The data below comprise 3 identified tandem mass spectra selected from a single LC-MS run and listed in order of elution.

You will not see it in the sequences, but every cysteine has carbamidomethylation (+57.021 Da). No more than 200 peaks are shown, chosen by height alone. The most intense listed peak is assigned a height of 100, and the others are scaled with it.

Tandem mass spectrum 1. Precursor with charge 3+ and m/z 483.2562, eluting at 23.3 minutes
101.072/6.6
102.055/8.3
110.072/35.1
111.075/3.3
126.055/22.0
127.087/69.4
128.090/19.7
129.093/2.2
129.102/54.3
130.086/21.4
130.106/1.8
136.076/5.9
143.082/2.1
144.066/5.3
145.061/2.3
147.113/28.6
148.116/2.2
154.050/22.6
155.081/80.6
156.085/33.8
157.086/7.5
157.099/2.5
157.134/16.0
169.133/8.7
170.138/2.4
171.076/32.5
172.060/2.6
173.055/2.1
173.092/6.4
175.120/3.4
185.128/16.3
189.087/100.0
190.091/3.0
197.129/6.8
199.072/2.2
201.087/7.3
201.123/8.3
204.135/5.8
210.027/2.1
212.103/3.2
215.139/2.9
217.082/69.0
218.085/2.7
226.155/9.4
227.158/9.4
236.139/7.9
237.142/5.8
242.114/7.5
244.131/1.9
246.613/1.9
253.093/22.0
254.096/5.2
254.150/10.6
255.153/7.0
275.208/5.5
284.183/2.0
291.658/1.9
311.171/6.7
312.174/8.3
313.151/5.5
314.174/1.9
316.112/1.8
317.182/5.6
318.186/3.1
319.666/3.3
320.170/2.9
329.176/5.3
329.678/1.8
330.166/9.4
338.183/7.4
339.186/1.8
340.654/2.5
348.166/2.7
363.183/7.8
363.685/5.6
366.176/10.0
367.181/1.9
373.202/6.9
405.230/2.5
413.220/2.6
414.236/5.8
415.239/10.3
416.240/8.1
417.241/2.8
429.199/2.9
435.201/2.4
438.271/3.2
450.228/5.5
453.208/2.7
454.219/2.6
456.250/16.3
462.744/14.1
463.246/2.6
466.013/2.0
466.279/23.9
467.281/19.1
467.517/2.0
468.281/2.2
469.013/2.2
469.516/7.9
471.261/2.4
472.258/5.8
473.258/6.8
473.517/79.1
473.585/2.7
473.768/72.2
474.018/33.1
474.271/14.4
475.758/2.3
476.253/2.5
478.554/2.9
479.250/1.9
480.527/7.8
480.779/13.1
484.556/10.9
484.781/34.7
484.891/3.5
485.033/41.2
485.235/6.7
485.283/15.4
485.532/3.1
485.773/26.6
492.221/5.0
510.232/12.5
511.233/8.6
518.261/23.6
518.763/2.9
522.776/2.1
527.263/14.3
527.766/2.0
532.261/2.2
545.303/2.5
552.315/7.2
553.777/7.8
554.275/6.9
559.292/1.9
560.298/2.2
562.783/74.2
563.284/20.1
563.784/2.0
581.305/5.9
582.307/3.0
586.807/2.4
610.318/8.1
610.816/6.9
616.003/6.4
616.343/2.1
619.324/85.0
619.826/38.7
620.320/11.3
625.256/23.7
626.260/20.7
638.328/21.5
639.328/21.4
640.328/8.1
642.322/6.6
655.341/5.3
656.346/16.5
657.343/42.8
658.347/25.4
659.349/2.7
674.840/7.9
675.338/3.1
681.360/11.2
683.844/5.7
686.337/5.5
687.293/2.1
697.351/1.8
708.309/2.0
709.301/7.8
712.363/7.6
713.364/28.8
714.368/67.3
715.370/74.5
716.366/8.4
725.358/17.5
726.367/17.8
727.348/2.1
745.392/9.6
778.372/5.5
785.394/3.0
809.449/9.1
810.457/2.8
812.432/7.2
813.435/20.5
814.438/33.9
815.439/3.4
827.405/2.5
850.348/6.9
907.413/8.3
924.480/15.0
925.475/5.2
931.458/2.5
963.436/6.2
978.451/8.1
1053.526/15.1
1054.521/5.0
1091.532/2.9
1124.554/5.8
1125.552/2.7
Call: [-17.0265]-QVLAEPIGCRGHK
Conf.: 0.90
PTMs: cyclisation to pyroglutamate on the N-terminus
Calculated mass: 1446.7402 Da
Explained intensity: 21%
Neutral mass: 1446.747 Da
Fragment ions:
| m/z | ion |
|---|---|
| 101.072 | Imm-Q |
| 102.055 | Imm-E |
| 110.072 | Imm-H |
| 111.075 | Imm-H isotope |
| 129.102 | y1-H2O |
| 130.086 | y1-NH3 |
| 130.106 | y1-H2O isotope |
| 147.113 | y1 |
| 148.116 | y1 isotope |
| 413.220 | y11+++ |
| 462.744 | y8++ |
| 463.246 | y8++ isotope |
| 518.261 | y9-H2O++ |
| 518.763 | y9-H2O++ isotope |
| 527.263 | y9++ |
| 527.766 | y9++ isotope |
| 553.777 | y10-H2O++ |
| 554.275 | y10-H2O++ isotope |
| 562.783 | y10++ |
| 563.284 | y10++ isotope |
| 563.784 | y10++ 2nd isotope |
| 610.318 | y11-H2O++ |
| 610.816 | y11-H2O++ isotope |
| 619.324 | y11++ |
| 619.826 | y11++ isotope |
| 642.322 | b12-H2O++ |
| 924.480 | y8 |
| 1053.526 | y9 |
| 1054.521 | y9 isotope |
| 1124.554 | y10 |
| 1125.552 | y10 isotope |

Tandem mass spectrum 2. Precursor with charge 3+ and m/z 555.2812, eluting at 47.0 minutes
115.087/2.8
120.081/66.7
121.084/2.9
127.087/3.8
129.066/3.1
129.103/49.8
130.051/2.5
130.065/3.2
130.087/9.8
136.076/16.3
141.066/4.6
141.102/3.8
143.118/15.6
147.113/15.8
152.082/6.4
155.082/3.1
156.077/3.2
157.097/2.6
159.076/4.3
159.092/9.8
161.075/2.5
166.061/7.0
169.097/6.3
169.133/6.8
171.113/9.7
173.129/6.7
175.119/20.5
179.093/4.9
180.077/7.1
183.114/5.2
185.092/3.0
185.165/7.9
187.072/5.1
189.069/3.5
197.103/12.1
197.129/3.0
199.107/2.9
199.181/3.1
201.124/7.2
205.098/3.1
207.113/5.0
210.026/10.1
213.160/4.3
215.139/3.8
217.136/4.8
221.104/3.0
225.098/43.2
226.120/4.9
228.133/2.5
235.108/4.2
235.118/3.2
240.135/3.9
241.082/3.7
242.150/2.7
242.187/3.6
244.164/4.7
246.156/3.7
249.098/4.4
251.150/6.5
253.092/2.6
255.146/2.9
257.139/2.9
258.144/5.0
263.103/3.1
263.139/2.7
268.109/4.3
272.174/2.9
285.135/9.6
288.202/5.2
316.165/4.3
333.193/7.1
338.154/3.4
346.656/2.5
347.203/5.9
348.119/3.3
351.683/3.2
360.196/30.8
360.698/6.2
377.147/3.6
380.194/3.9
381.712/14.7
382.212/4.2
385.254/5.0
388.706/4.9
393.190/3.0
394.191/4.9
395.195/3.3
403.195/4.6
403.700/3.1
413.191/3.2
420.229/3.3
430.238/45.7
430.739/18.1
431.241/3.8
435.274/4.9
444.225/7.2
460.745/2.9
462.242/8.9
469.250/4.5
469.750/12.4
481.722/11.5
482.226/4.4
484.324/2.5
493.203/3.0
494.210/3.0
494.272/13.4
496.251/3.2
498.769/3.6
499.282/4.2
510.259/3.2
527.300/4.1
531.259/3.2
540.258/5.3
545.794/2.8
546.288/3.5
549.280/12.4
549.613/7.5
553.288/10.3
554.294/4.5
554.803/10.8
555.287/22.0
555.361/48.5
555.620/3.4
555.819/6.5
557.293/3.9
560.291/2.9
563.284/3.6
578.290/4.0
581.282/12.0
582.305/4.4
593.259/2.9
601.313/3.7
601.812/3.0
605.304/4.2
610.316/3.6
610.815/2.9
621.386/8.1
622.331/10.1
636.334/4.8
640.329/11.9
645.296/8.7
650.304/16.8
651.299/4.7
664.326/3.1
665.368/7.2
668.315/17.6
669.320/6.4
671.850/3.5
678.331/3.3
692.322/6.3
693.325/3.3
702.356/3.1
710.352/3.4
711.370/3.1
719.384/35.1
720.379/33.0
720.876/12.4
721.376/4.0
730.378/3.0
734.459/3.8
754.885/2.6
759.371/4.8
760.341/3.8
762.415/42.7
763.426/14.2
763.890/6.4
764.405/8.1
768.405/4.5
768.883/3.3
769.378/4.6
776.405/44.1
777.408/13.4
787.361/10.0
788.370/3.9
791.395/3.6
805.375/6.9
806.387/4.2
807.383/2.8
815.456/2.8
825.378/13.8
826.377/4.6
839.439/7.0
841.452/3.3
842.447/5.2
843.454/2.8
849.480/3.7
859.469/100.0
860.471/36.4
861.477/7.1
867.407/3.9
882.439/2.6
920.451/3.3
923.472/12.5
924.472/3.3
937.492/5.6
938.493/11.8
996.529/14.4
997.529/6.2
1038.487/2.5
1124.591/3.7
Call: HSPAFQHPPTEFIR
Conf.: 0.99
PTMs: none
Calculated mass: 1662.8267 Da
Explained intensity: 41%
Protein's organism: Homo sapiens
Neutral mass: 1662.822 Da
Fragment ions:
| m/z | ion |
|---|---|
| 120.081 | Imm-F |
| 121.084 | Imm-F isotope |
| 141.102 | internal PA-CO |
| 157.097 | internal SP-CO |
| 169.097 | internal PA |
| 171.113 | internal PT-CO |
| 175.119 | y1 |
| 185.092 | internal SP |
| 197.103 | a2 |
| 199.107 | internal PT |
| 225.098 | b2 |
| 235.118 | internal HP |
| 288.202 | y2 |
| 316.165 | internal PAF |
| 381.712 | y6++ |
| 382.212 | y6++ isotope |
| 393.190 | b4 |
| 394.191 | b7-H2O++ |
| 403.195 | b7++ |
| 403.700 | b7++ isotope |
| 413.191 | internal FQH |
| 430.238 | y7++ |
| 430.739 | y7++ isotope |
| 431.241 | y7++ 2nd isotope |
| 435.274 | y3 |
| 444.225 | internal PAFQ |
| 498.769 | y8++ |
| 540.258 | b5 |
| 549.280 | p-H2O+++ |
| 549.613 | p-H2O+++ isotope |
| 555.287 | p+++ |
| 555.620 | p+++ isotope |
| 581.282 | internal PAFQH |
| 636.334 | y10++ |
| 650.304 | b6-H2O |
| 665.368 | y5 |
| 668.315 | b6 |
| 669.320 | b6 isotope |
| 671.850 | y11++ |
| 711.370 | y12-H2O++ |
| 754.885 | y13-H2O++ |
| 762.415 | y6 |
| 763.890 | y13++ |
| 787.361 | b7-H2O |
| 788.370 | b7-H2O isotope |
| 805.375 | b7 |
| 841.452 | y7-H2O |
| 842.447 | y7-NH3 |
| 843.454 | y7-NH3 isotope |
| 859.469 | y7 |
| 860.471 | y7 isotope |
| 861.477 | y7 2nd isotope |
| 996.529 | y8 |
| 997.529 | y8 isotope |
| 1124.591 | y9 |

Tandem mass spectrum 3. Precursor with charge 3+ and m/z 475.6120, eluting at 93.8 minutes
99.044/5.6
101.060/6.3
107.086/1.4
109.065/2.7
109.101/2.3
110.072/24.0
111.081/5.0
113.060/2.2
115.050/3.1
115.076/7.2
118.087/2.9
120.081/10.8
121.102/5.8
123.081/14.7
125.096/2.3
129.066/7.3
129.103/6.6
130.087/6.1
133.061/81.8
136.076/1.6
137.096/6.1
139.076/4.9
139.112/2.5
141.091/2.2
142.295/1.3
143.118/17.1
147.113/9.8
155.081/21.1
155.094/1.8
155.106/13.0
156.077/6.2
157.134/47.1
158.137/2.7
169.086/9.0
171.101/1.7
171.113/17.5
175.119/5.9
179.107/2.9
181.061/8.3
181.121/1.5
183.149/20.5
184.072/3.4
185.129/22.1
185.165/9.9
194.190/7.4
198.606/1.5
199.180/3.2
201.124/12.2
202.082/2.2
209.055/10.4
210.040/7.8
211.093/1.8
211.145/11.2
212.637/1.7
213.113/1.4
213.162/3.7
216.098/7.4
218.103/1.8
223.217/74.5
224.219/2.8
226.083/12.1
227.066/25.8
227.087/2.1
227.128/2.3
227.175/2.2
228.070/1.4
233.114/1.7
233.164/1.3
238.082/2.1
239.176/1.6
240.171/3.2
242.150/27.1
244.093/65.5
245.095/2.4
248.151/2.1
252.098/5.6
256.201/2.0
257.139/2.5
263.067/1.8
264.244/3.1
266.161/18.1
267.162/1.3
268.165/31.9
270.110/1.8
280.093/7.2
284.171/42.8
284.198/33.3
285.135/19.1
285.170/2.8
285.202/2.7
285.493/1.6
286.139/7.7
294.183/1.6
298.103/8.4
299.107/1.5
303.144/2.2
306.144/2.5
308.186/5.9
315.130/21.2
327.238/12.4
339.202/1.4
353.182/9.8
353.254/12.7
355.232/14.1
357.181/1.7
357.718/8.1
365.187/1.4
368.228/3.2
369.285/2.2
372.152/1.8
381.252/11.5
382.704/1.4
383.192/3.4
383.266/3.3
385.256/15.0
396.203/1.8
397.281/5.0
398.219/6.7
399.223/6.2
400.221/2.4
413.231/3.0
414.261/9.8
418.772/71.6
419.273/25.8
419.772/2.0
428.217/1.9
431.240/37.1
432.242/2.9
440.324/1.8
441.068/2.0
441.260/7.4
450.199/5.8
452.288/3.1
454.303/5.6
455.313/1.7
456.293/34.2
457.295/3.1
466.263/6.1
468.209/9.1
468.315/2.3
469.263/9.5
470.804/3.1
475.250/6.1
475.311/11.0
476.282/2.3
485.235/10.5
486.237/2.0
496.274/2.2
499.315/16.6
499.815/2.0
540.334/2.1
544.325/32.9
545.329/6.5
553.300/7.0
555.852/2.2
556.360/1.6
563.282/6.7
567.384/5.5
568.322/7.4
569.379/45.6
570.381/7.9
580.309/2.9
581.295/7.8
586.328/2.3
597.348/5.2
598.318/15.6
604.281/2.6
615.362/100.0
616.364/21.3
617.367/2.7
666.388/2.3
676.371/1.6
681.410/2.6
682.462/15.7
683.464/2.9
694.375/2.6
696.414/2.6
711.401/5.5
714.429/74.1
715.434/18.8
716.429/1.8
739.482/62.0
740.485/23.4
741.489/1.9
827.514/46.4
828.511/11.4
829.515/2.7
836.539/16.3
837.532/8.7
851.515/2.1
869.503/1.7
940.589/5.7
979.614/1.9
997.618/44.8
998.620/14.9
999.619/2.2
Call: DQAIGLLVAIFHK
Conf.: 0.99
PTMs: none
Calculated mass: 1423.8187 Da
Explained intensity: 43%
Protein's organism: Homo sapiens
Neutral mass: 1423.814 Da
Fragment ions:
| m/z | ion |
|---|---|
| 110.072 | Imm-H |
| 120.081 | Imm-F |
| 129.103 | y1-H2O |
| 130.087 | y1-NH3 |
| 147.113 | y1 |
| 216.098 | a2 |
| 226.083 | b2-H2O |
| 227.066 | b2-NH3 |
| 227.087 | b2-H2O isotope |
| 242.150 | internal AIG |
| 244.093 | b2 |
| 245.095 | b2 isotope |
| 266.161 | y2-H2O |
| 267.162 | y2-H2O isotope |
| 284.171 | y2 |
| 284.198 | internal IGL |
| 285.202 | internal IGL isotope |
| 298.103 | b3-NH3 |
| 299.107 | b3-NH3 isotope |
| 308.186 | y5++ |
| 315.130 | b3 |
| 355.232 | internal AIGL |
| 357.718 | y6++ |
| 383.266 | internal GLLV |
| 397.281 | internal IGLL |
| 398.219 | internal IFH |
| 400.221 | a4 |
| 413.231 | y3-H2O |
| 414.261 | y7++ |
| 428.217 | b4 |
| 431.240 | y3 |
| 432.242 | y3 isotope |
| 468.209 | b5-NH3 |
| 470.804 | y8++ |
| 485.235 | b5 |
| 486.237 | b5 isotope |
| 499.315 | y9++ |
| 499.815 | y9++ isotope |
| 544.325 | y4 |
| 545.329 | y4 isotope |
| 555.852 | y10++ |
| 580.309 | b6-H2O |
| 581.295 | b6-NH3 |
| 598.318 | b6 |
| 615.362 | y5 |
| 616.364 | y5 isotope |
| 617.367 | y5 2nd isotope |
| 694.375 | b7-NH3 |
| 711.401 | b7 |
| 714.429 | y6 |
| 715.434 | y6 isotope |
| 827.514 | y7 |
| 828.511 | y7 isotope |
| 829.515 | y7 2nd isotope |
| 940.589 | y8 |
| 997.618 | y9 |
| 998.620 | y9 isotope |
| 999.619 | y9 2nd isotope |

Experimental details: Sample origin: Homo sapiens. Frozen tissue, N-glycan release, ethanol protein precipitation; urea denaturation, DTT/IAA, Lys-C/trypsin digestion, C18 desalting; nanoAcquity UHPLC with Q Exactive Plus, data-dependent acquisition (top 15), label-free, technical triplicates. Fragment ions were generated by HCD.